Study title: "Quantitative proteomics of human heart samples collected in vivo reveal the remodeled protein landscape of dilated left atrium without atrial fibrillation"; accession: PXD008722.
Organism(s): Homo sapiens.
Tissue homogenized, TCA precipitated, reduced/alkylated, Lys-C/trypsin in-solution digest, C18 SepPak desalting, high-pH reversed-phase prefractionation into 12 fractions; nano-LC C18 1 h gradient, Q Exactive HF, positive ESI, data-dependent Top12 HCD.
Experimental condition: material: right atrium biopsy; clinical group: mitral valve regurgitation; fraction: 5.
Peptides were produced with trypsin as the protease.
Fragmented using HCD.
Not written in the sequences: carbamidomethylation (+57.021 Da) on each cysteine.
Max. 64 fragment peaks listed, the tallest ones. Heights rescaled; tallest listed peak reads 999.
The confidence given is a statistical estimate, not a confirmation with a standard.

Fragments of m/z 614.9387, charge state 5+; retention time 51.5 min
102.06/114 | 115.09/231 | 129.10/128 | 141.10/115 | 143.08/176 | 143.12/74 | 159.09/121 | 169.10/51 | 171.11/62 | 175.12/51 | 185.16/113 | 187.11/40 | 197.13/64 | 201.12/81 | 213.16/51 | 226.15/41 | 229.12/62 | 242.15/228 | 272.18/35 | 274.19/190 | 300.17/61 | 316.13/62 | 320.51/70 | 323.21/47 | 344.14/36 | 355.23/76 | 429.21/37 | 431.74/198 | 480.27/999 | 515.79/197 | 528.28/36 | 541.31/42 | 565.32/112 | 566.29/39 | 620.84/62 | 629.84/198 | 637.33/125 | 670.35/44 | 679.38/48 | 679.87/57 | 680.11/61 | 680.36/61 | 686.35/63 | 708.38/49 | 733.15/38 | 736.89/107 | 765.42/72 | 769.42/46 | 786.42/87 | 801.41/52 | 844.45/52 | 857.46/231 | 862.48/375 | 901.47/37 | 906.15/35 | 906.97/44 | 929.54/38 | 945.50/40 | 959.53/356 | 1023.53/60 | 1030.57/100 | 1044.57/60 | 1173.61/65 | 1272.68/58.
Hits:
* AAVLWEVKKPFSIEDVEVAPPKAYEVR (secure)
Mods: none
Theoretical neutral mass: 3069.6539 Da
Matched intensity: 87%
Source protein: All-trans-retinol dehydrogenase [NAD(+)] ADH1B (ADH1B, P00325)
Protein positions: 12-38
Neutral mass: 3069.657 Da
Fragment assignments: y1 at 175.12 | y2 at 274.19 | y4 at 566.29 | y5 at 637.33 | y6 at 765.42 | y7 at 862.48 | y7++ at 431.74 | y8 at 959.53 | y8++ at 480.27 | y8+++ at 320.51 | y9 at 1030.57 | y9++ at 515.79 | y10++ at 565.32 | y11++ at 629.84 | y12++ at 679.38 | y13++ at 736.89 | y14++ at 801.41 | y16++ at 901.47 | y18++ at 1023.53 | y23+++ at 906.15 | b2 at 143.08 | b3 at 242.15 | b4 at 355.23 | b5 at 541.31 | b6 at 670.35 | b7 at 769.42 | b15++ at 857.46 | y11-H2O++ at 620.84 | a2 at 115.09 | AP-CO internal at 141.10 | AV-CO internal at 143.12 | AP internal at 169.10 | AV internal at 171.11 | VL-CO internal at 185.16 | SI internal at 201.12 | VL internal at 213.16 | KP internal at 226.15 | EV internal at 229.12 | LW-CO internal at 272.18 | LW internal at 300.17 | WE internal at 316.13 | PPK internal at 323.21 | EDV internal at 344.14 | LWE internal at 429.21 | VLWE internal at 528.28 | PPKAYE internal at 686.35 | imm. E at 102.06 | imm. W at 159.09 | y12++ M+1 at 679.87